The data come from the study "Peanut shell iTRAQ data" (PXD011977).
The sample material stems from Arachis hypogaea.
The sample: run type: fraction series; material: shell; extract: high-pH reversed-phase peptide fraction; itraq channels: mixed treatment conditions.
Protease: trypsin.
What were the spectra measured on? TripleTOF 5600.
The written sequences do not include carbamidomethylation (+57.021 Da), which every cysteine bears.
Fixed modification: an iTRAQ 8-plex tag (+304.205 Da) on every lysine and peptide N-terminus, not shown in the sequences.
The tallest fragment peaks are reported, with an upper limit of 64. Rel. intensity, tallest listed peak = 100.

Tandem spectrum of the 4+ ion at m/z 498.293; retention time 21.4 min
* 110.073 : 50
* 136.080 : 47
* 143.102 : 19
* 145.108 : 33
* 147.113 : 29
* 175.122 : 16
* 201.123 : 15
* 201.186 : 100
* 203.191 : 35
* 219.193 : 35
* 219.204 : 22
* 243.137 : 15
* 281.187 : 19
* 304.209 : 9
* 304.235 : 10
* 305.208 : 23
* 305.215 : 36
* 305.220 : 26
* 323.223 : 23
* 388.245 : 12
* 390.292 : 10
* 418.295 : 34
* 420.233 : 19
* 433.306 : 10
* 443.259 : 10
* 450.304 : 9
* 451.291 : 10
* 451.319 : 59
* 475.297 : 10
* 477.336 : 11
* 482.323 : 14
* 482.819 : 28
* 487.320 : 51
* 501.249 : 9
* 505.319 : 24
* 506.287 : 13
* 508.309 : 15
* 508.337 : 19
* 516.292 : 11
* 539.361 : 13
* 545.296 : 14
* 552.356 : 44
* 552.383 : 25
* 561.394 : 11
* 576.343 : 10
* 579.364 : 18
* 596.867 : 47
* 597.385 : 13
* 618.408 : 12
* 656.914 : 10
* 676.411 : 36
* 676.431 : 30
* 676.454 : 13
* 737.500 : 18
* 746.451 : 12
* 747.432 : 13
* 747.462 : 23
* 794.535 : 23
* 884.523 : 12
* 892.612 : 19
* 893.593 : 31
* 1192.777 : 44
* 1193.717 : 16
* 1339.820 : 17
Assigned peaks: 451.32 (y1+), 508.34 (y2+), 676.43 (y4+), 884.52 (y6+), 516.29 (y7++), 418.30 (b1+), 505.32 (b2+), 618.41 (b3+), 747.46 (b4+), 433.31 (y1-H2O+), 487.32 (b2-H2O+), 477.34 (a2+), 110.07 (imm H)
Interpretation: LSIEIVM(+15.99)HAPAGK [very strong, 99%]
Modifications: oxidation on M7
Elemental formula: C75[13C]14H152N22[15N]2O24S
Cleavages seen: 9 of 12
Protein match: Bet v I/Major latex protein domain-containing protein (Ahy_A08g040489, A0A445BZQ8)
Location: 7-19
Species: Arachis hypogaea
Neutral mass: 1989.143 Da
Order not shown by the fragments: I5-V6, H8-A9, P10-A11